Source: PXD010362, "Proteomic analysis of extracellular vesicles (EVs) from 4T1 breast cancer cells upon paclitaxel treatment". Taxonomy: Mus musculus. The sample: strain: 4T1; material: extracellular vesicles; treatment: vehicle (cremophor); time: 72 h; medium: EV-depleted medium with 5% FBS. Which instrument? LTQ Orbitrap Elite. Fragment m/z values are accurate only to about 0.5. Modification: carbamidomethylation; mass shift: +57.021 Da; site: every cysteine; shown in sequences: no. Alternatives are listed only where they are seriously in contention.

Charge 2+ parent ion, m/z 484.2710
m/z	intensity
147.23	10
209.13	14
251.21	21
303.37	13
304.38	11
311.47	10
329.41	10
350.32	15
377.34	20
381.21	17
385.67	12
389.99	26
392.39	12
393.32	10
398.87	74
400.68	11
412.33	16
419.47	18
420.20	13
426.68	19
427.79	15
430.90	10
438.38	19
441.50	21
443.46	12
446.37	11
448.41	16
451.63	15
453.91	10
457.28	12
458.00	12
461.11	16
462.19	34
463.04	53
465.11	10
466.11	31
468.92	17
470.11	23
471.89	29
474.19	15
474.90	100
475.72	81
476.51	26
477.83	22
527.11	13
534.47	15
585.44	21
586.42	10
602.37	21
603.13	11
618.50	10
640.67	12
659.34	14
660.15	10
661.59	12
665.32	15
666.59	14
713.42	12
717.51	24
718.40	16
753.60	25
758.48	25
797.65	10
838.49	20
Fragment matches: 147.23 (y1 +K), 303.37 (y2 +R), 797.65 (y7), 665.32 (b6), 251.21 (b2-NH3), 474.90 (parent-H2O^2+)
Sequence: [Acetyl]-QPPATQRK 0.98
PTMs: acetylation on the N-terminus | Theoretical neutral mass: 966.5247 Da | Mass error: +2.9 ppm | Share of listed intensity explained: 13% | Cleavages seen: 3 of 7 | Precursor neutral mass: 966.527 Da | Stretches of unproven order: P2-Q6